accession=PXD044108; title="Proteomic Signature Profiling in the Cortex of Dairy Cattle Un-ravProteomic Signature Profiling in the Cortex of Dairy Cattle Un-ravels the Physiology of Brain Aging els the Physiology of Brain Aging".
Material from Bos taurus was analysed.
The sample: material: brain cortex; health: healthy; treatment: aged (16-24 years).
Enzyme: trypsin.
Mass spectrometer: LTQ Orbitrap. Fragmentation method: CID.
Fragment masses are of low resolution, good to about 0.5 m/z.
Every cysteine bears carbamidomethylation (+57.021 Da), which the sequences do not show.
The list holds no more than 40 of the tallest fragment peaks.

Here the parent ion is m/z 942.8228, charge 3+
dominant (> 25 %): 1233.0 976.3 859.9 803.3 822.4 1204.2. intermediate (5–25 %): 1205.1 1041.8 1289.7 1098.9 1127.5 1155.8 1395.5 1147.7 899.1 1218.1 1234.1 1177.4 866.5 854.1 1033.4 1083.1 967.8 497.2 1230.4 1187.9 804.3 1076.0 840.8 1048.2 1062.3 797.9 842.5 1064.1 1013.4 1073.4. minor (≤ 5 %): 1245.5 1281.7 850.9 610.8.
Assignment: TFIGPGGNMPGYLRPETAQGIFLN[Deamidated]FK (confidence 35%) or TFIGPGGN[Deamidated]MPGYLRPETAQGIFLNFK (confidence 25%) or TFIGPGGNMPGYLRPETAQ[Deamidated]GIFLNFK (confidence 15%) or another sequence or form (confidence 25%)
These differ only in where the modification sits.
Fragment assignments under the best match:
* 822.4 = y23+++ or y7-NH3
* 976.3 = y17++
* 1041.8 = y18++
* 1098.9 = y19++
* 1127.5 = y20++
* 1204.2 = y22++
* 1233.0 = y23++
* 1289.7 = y24++